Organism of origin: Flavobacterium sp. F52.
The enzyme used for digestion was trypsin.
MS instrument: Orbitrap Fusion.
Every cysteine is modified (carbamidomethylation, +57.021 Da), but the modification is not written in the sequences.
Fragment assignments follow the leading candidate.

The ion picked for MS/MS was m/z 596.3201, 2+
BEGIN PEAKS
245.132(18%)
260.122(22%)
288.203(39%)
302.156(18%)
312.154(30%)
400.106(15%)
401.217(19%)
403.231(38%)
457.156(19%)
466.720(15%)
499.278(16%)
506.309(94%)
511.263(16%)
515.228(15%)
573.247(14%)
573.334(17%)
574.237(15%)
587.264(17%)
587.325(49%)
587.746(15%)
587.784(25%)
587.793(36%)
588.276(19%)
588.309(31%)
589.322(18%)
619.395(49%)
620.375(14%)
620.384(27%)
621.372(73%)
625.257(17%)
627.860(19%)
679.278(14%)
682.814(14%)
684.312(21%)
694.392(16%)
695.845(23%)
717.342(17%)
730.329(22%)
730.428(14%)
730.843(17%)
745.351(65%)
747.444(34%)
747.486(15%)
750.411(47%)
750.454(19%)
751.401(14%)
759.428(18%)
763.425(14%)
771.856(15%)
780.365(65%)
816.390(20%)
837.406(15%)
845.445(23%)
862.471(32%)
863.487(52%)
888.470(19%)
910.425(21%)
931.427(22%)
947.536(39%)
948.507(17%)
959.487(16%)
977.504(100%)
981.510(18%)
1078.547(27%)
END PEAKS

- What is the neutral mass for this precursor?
  1190.626 Da, where the mass equals 2 times (m/z − 1.00728).

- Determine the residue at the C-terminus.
  The residue is arginine (R).

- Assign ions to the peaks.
  * 288.203 = y2 +LR
* 506.309 = y4 +FA
* 619.395 = y5 +I
* 747.444 = y6 +Q
* 862.471 = y7 +D
* 977.504 = y8 +D
* 1078.547 = y9 +T
* 573.247 = b5
* 730.428 = y6-NH3
* 845.445 = y7-NH3
* 959.487 = y8-H2O
* 312.154 = b3-H2O
* 816.390 = b7-NH3
* 587.325 = p-H2O++

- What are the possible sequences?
  LTDDQIFALR
Probability: 99%

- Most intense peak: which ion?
  The ion observed at m/z 977.504 is y8. It represents the last 8 residues (DDQIFALR), charge 1+.

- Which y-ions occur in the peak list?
  y2, y4, y5, y6, y7, y8 and y9.